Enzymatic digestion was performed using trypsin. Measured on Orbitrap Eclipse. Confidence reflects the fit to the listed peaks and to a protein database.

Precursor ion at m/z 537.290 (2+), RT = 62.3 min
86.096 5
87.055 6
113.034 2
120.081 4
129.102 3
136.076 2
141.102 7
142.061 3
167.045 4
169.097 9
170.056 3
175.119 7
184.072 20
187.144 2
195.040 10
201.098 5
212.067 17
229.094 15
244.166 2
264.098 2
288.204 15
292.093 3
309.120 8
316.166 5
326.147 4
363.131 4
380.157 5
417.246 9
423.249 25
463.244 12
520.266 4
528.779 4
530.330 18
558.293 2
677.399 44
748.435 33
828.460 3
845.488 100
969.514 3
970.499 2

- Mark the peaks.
  86.096 = Imm-L/I; 87.055 = a1; 120.081 = Imm-F; 141.102 = int(PA-CO); 169.097 = int(PA); 175.119 = y1; 201.098 = a2; 212.067 = b2-NH3; 229.094 = b2; 288.204 = y2; 309.120 = b3-NH3; 316.166 = int(PAF); 326.147 = b3; 380.157 = b4-NH3; 417.246 = y3; 423.249 = y7^2; 528.779 = precursor-NH3^2; 530.330 = y4; 558.293 = int(PAFLE); 677.399 = y5; 748.435 = y6; 828.460 = y7-NH3; 845.488 = y7

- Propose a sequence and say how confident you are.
  NNPAFLELR, almost certain, 99%

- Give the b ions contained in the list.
  b2 and b3.

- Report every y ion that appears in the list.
  y1, y2, y3, y4, y5, y6 and y7.